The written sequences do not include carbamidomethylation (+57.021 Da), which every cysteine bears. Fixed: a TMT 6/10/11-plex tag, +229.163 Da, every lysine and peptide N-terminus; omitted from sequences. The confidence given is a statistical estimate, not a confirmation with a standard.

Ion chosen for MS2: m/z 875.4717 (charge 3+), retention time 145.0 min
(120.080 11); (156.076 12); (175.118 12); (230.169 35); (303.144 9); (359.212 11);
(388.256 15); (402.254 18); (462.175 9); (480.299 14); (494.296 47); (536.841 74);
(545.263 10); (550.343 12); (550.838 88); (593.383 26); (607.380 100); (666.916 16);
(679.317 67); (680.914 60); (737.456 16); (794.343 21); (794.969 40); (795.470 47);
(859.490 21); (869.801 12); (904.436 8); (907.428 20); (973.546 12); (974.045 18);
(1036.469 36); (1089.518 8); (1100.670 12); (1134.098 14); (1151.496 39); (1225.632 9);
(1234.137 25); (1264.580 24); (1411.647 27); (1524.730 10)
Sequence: ESKPSIIFIDEIDSLCGSR
How sure: near certain, 99%
Runners-up: none
Mods: only the fixed ones
Elemental formula: C109[13C]8H192N26[15N]2O37S
Calculated monoisotopic mass: 2623.3933 Da
Error: -0.0 ppm
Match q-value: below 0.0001
Measured neutral mass: 2623.393 Da
Stretches of unproven order: S2-K3, P4-S5, S14-S18
Peaks accounted for: y1 175.118 | y6 679.317 | y7 794.343 | y8 907.428 | y9 1036.469 | y10 1151.496 | y11 1264.580 | y12 1411.647 | y13 1524.730 | b1 359.212 | b3++ 402.254 | b5++ 494.296 | b6 1100.670 | b6++ 550.838 | b7++ 607.380 | b8++ 680.914 | b9++ 737.456 | b10++ 794.969 | b11++ 859.490 | b13++ 973.546 | y4-NH3 462.175 | precursor-NH3+++ 869.801 | immonium F 120.080 | tag ion 230.169 | b10++ 13C 795.470 | b13++ 13C 974.045

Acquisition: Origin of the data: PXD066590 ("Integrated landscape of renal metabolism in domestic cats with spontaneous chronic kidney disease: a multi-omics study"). The biological source of the sample is Felis catus. Sample details: material: kidney cortex. The peptides result from digestion with trypsin. Instrument = Orbitrap Fusion Lumos.